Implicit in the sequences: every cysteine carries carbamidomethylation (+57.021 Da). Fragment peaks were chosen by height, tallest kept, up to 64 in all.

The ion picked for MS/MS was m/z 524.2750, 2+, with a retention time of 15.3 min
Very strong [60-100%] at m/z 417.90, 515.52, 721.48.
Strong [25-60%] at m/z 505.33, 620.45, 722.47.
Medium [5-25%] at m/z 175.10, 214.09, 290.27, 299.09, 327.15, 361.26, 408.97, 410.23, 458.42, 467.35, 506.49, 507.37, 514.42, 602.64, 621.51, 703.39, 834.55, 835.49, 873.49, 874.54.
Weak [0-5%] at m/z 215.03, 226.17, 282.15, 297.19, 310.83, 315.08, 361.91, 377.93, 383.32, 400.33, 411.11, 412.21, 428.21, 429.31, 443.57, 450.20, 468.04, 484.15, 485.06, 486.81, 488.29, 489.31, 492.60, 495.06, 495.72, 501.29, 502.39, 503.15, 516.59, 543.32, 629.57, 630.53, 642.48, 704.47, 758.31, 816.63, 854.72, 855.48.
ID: GGVLTDSKDR
Assignment confidence: 99%
Molecular formula: C42H74N14O17
Mass error: -0.2 ppm
Intensity explained: 84%
Backbone bonds with an ion: 7 of 9
Observed mass: 1046.535 Da
Stretches of unproven order: S7-K8
Matched peaks:
175.10: y1
290.27: y2
505.33: y4
620.45: y5
721.48: y6
361.26: y6^2
834.55: y7
417.90: y7^2
467.35: y8^2
214.09: b3
327.15: b4
428.21: b5
543.32: b6
758.31: b8
873.49: b9
488.29: y4-17
703.39: y6-18
408.97: y7-18^2
410.23: b5-18
855.48: b9-18
299.09: a4
515.52: prec-18^2
411.11: b5-18 13C
506.49: y4 13C
621.51: y5 13C
722.47: y6 13C
835.49: y7 13C
874.54: b9 13C

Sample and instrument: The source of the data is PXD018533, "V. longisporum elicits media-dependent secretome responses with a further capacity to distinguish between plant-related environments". The sample derives from Verticillium longisporum. Sample conditions: strain: Vl43; material: culture supernatant (exoproteome); medium: simulated xylem medium; time: 4 days in test medium after 4 days pre-culture. Protease: trypsin. Spectra were acquired by CID fragmentation; the instrument was LTQ Orbitrap Velos. The fragment scans are low resolution (about ±0.5 m/z).